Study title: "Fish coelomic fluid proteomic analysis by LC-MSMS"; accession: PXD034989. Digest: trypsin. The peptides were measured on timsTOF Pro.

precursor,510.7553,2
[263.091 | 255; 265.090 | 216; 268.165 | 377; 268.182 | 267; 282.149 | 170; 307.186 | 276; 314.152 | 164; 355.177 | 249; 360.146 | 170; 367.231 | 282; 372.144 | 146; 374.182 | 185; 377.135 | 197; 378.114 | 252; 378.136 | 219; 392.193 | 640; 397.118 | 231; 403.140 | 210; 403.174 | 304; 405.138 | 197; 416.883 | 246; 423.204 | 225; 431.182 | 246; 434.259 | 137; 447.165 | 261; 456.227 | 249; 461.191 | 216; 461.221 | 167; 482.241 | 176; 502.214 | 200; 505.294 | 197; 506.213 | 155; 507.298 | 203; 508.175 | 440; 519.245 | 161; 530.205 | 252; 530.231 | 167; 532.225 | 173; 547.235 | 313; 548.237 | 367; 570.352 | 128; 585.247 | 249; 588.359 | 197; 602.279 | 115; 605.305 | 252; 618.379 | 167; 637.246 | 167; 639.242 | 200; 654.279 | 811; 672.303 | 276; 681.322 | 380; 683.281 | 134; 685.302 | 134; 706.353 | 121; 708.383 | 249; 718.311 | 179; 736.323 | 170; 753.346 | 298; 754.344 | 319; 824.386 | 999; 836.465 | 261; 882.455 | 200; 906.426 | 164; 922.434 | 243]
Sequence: VPAVMMNMK
Match confidence: 99%
PTMs: none
Formula: C43H77N11O11S3
Bond coverage: 5 of 8
Source protein: Thyroxine-binding globulin (LOC116065880, A0A8C9YIC8)
Position in protein: 242-250
Measured neutral mass: 1019.496 Da
Ions assigned: 824.386 [y(7)], 654.279 [y(5)], 392.193 [y(3)], 508.175 [MMNM internal], 268.165 [b(3)], 753.346 [y(6)], 367.231 [b(4)], 374.182 [y(3)-H2O], 736.323 [y(6)-NH3], 461.221 [y(8)²⁺], 637.246 [y(5)-NH3], 506.213 [y(4)-NH3]